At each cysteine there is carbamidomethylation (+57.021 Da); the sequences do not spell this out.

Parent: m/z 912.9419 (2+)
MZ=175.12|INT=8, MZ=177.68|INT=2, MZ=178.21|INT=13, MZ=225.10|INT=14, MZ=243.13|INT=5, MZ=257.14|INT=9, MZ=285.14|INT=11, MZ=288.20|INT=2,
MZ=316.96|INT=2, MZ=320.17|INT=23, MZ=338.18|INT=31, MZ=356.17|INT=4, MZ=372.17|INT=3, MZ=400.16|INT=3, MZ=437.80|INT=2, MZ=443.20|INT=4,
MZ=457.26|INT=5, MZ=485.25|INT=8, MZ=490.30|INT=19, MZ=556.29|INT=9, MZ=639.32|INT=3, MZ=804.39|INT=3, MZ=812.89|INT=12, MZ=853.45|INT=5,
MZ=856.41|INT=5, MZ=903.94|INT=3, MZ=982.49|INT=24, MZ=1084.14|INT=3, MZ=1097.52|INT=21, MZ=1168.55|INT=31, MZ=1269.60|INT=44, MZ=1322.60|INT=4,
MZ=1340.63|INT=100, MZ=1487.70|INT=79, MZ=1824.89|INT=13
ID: ISHFATADEFTDTTIR, firm
Elemental formula: C80H121N21O28; Calculated mass: 1823.8690 Da; Precursor error: +0.1 ppm; Matched intensity: 93%; Bonds covered: 12 of 15; Residues whose order the peaks leave open: F10-D12
Labelled peaks:
* 175.12 = y1
* 288.20 = y2
* 490.30 = y4
* 853.45 = y7
* 982.49 = y8
* 1097.52 = y9
* 1168.55 = y10
* 1269.60 = y11
* 1340.63 = y12
* 1487.70 = y13
* 812.89 = y14²⁺
* 856.41 = y15²⁺
* 338.18 = b3
* 485.25 = b4
* 556.29 = b5
* 320.17 = b3-H2O
* 639.32 = b6-H2O
* 457.26 = a4
* 903.94 = parent-H2O²⁺
* 1824.89 = parent
* 225.10 = internal-SH
* 257.14 = internal-HF-CO
* 285.14 = internal-HF
* 356.17 = internal-HFA
* 372.17 = internal-SHF
* 443.20 = internal-SHFA

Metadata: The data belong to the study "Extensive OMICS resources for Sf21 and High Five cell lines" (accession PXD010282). Species listed for the study: Spodoptera frugiperda and Trichoplusia ni. The sample: strain: High Five; material: cells; extract: tryptic peptides, high pH reversed-phase prefractionated; method: MaxQuant Andromeda peak list, HCD FTMS. The protein sample was treated with trypsin for digestion. The peak lists were processed by MaxQuant, which moves fragments of known charge to their 1+ m/z.